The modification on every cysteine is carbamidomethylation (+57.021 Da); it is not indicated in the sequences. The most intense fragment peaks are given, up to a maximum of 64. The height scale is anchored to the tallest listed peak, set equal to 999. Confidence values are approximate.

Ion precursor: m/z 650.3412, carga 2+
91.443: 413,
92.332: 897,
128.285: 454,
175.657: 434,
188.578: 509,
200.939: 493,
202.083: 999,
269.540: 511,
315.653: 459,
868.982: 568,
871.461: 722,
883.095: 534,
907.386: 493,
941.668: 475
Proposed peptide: SNAGVTHGTINTK
Match probability: 0.60
Precursor neutral mass: 1298.668 Da
Explained peaks: 202.083 is b2, 871.461 is y8

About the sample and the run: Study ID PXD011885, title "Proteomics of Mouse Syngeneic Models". This one is from Mus musculus. Lysis in 100 mM sodium carbonate; 20,000 g pellet as membrane fraction solubilised in RIPA; FASP digestion with trypsin/LysC; nano-LC C18 EASY-Spray column on Q Exactive, label-free (LFQ). Digestion enzyme: trypsin. Precursors were fragmented using HCD; instrument: Q Exactive.